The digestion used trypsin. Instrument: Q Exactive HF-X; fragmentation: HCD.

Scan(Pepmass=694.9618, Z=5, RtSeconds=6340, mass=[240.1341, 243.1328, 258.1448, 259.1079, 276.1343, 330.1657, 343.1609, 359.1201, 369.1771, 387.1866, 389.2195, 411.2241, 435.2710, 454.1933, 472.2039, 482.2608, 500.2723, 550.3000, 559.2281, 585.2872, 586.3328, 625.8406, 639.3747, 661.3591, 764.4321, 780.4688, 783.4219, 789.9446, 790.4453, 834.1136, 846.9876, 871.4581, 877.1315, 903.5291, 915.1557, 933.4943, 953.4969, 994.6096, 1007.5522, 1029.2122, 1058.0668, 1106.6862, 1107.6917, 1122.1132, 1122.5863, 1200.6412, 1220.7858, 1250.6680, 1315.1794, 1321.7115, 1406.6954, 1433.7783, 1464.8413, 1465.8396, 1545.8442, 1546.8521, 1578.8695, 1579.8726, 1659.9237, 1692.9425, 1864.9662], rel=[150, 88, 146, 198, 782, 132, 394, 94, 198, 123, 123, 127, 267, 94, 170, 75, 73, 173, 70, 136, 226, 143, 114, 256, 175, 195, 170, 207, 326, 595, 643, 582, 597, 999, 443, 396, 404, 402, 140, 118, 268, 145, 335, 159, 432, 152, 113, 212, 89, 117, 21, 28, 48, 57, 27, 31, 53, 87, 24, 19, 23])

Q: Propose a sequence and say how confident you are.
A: GLSELNDIETGVQHILADMIAKDKDTLDFIR (99%)

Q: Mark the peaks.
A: 240.1341 b(3)-18, 258.1448 b(3), 330.1657 internal-LSE, 343.1609 internal-LND, 369.1771 b(4)-18, 387.1866 b(4), 435.2710 y(3), 472.2039 internal-ELND, 482.2608 b(5)-18, 500.2723 b(5), 550.3000 y(4), 625.8406 y(10)^2+, 661.3591 y(11)^2+, 764.4321 y(6), 783.4219 y(13)^2+, 834.1136 y(22)^3+, 877.1315 y(23)^3+, 1007.5522 y(8), 1058.0668 y(18)^2+, 1122.5863 y(9), 1250.6680 y(10), 1315.1794 y(23)^2+, 1321.7115 y(11), 1864.9662 y(16)

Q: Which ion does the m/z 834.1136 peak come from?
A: The identity of the m/z 834.1136 peak is y(22)^3+: the last 22 residues (TGVQHILADMIAKDKDTLDFIR), charge 3+.